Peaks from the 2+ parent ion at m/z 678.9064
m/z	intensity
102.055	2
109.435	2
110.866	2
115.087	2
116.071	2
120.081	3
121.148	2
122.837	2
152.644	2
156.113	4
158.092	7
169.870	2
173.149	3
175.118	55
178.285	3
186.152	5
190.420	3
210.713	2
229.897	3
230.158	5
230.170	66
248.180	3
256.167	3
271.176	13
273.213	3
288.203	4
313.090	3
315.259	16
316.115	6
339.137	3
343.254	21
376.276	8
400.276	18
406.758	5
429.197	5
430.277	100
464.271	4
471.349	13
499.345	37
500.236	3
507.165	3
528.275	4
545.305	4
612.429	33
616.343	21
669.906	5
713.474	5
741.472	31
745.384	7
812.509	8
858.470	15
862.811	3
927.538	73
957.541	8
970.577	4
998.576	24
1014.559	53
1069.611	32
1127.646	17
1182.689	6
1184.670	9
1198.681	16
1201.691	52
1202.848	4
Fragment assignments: 175.12 y1, 288.20 y2, 430.28 y4, 545.31 y5, 616.34 y6, 745.38 y7, 858.47 y8, 957.54 y9, 1014.56 y10, 343.25 b1, 400.28 b2, 499.35 b3, 612.43 b4, 741.47 b5, 812.51 b6, 927.54 b7, 998.58 b8, 1069.61 b9, 1182.69 b10, 158.09 y1-NH3, 271.18 y2-NH3, 528.28 y5-NH3, 315.26 a1, 471.35 a3, 713.47 a5, 970.58 a8, 669.91 prec-H2O++, 256.17 internal-AAI, 316.12 internal-EAD, 429.20 internal-LEAD, 102.06 E immonium, 230.17 whole tag
Best candidate: [TMT6plex]-LGVLEADAAIR
ID confidence: 99%
Lower-ranked matches: nothing close
Modifications: a TMT 6/10/11-plex tag on the N-terminus; Formula: C57[13C]4H106N15[15N]O18; Precursor mass error: +0.5 ppm; Measured neutral mass: 1355.798 Da; Order taken from the database: none

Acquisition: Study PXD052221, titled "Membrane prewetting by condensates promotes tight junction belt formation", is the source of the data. The sample is from Canis lupus familiaris. Time-resolved APEX2 proximity proteomics of ZO-1 in MDCK-II cells after a calcium switch, to follow how tight junction composition changes during belt assembly. Samples are compared with the calcium-depleted state (time zero) using TMT10plex labelling. Experimental condition: strain: MDCK-II. Digestion of the proteins employed trypsin. The instrument in this experiment was Orbitrap Fusion Lumos.